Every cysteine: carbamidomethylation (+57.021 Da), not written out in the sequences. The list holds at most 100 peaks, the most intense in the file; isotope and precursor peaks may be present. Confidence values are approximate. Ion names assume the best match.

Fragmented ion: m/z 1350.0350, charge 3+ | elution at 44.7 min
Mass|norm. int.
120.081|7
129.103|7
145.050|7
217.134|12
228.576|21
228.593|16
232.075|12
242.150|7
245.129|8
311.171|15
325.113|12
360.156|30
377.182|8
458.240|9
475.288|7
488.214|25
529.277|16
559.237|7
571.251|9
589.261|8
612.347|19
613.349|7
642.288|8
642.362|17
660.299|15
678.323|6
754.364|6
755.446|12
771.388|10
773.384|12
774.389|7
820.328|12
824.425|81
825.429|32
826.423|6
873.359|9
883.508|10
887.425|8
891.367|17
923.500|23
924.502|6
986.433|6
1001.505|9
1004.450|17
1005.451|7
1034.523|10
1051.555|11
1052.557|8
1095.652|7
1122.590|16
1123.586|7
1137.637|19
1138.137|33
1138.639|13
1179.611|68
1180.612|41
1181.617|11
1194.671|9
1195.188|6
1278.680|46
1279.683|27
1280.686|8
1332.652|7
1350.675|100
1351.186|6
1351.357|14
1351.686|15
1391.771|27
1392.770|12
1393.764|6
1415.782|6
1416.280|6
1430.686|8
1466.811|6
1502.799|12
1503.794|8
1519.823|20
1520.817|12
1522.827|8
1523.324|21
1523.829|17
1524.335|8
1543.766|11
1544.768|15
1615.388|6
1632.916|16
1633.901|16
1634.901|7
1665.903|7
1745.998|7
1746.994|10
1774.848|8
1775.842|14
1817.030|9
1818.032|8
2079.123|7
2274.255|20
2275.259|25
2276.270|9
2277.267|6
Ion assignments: 475.288 = y4 | 612.347 = y5 +H | 824.425 = y7 +PD | 923.500 = y8 +V | 1051.555 = y9 +Q | 1122.590 = y10 +A | 1179.611 = y11 +G | 1278.680 = y12 +V | 1391.771 = y13 +L | 1519.823 = y14 +Q | 1632.916 = y15 +L | 1745.998 = y16 +L | 1817.030 = y17 +A | 2274.255 = y21 | 1137.637 = y21(2+) | 1522.827 = y28(2+) | 232.075 = b2 +AC | 820.328 = b7 | 891.367 = b8 +A | 1004.450 = b9 +I | 1774.848 = b16 | 129.103 = y1-H2O | 1034.523 = y9-NH3 | 1502.799 = y14-NH3 | 873.359 = b8-H2O | 986.433 = b9-H2O | 217.134 = PF-CO internal | 242.150 = LQ internal | 245.129 = PF internal | 311.171 = PVN internal | 360.156 = PFD internal | 458.240 = PVNF internal | 488.214 = PFDQ internal | 529.277 = PVNFA internal | 589.261 = PFDQT internal | 642.362 = PVNFAL internal | 660.299 = PFDQTA internal | 678.323 = PDHQSI internal | 120.081 = imm F | 613.349 = y5+i | 825.429 = y7+i | 924.502 = y8+i | 1005.451 = b9+i | 1052.557 = y9+i | 1123.586 = y10+i | 1138.137 = y21(2+)+i | 1138.639 = y21(2+)+2i | 1180.612 = y11+i | 1181.617 = y11+2i | 1279.683 = y12+i | 1280.686 = y12+2i | 1392.770 = y13+i | 1393.764 = y13+2i | 1503.794 = y14-NH3+i | 1520.817 = y14+i | 1523.324 = y28(2+)+i | 1523.829 = y28(2+)+2i | 1524.335 = y28(2+)+3i | 1746.994 = y16+i | 1775.842 = b16+i | 1818.032 = y17+i | 2275.259 = y21+i | 2276.270 = y21+2i | 2277.267 = y21+3i
Interpretation: ACPFDQTAINTDIDVLPVNFALLQLVGAQVPDHQSIK
Confidence: 0.99
Competing matches: none close
Elemental formula: C181H287N47O56S
Intensity explained: 71%
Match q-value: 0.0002
Protein match: Roquin-2 (RC3H2, Q9HBD1)
Protein positions: 49-85
Taxon: Homo sapiens
Residues whose order the peaks leave open: A1-C2, P3-T7, N10-L16, P17-F20, P31-D32, Q34-K37

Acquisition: This sample is of Homo sapiens origin. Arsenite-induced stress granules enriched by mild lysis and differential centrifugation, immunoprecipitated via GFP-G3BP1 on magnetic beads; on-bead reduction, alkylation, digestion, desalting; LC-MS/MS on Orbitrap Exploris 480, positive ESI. Sample conditions: material: stress granule immunoprecipitate; genotype: FUS wild type; treatment: anti-GFP pull-down (GFP-G3BP1); stress: sodium arsenite 0.5 mM. The peptides result from digestion with trypsin. Which instrument and fragmentation? Orbitrap Exploris 480 and HCD.